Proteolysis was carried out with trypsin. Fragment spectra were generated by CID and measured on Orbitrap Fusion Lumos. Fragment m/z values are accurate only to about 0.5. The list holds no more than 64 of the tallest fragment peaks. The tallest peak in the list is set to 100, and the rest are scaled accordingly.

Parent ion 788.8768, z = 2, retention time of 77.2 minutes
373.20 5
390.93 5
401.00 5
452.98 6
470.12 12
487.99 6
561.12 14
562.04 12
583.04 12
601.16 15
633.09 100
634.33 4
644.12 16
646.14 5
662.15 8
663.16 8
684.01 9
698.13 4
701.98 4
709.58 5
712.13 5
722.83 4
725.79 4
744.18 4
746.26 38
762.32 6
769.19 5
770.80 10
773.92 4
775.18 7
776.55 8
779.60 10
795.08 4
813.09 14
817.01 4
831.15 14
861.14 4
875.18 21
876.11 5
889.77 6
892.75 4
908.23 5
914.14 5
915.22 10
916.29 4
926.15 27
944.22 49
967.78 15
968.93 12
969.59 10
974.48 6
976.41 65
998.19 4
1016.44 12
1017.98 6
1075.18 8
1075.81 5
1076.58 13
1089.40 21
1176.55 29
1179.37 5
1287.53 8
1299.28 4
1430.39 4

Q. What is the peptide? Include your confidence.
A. GDDISITEIPEEMK
Estimated confidence: confident

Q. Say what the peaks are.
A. 401.00 is b4 | 470.12 is b5-H2O | 487.99 is b5 | 583.04 is b6-H2O | 601.16 is b6 | 633.09 is y5 | 684.01 is b7-H2O | 746.26 is y6 | 779.60 is precursor-H2O²⁺ | 813.09 is b8-H2O | 831.15 is b8 | 875.18 is y7 | 876.11 is y7 13C | 926.15 is b9-H2O | 944.22 is b9 | 976.41 is y8 | 1089.40 is y9 | 1176.55 is y10 | 1299.28 is b12 | 1430.39 is b13

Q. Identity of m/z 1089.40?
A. The identity of the m/z 1089.40 peak is y9: the last 9 residues (ITEIPEEMK), charge 1+.

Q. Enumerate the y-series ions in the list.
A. y5, y6, y7, y8, y9 and y10.